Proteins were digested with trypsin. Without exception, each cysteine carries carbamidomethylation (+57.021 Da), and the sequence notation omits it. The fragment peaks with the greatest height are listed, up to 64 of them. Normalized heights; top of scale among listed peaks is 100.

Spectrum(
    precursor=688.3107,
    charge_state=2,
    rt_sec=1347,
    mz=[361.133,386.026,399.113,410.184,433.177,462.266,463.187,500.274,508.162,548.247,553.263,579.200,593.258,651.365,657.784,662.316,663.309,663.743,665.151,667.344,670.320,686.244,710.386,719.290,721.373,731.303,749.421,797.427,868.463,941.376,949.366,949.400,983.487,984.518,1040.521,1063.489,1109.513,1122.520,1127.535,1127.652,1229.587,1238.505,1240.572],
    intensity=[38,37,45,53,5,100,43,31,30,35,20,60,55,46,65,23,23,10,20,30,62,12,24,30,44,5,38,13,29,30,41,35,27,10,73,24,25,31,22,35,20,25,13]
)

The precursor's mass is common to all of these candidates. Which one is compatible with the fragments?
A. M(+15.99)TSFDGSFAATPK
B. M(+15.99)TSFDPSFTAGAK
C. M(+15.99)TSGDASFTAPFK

Candidate C.

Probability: 0.99
Marked peaks: 361.133 = internal-TSGD, 462.266 = y4, 508.162 = b5, 579.200 = b6, 710.386 = y6, 797.427 = y7, 868.463 = y8, 983.487 = y9, 1040.521 = y10, 1109.513 = y11-H2O, 1127.535 = y11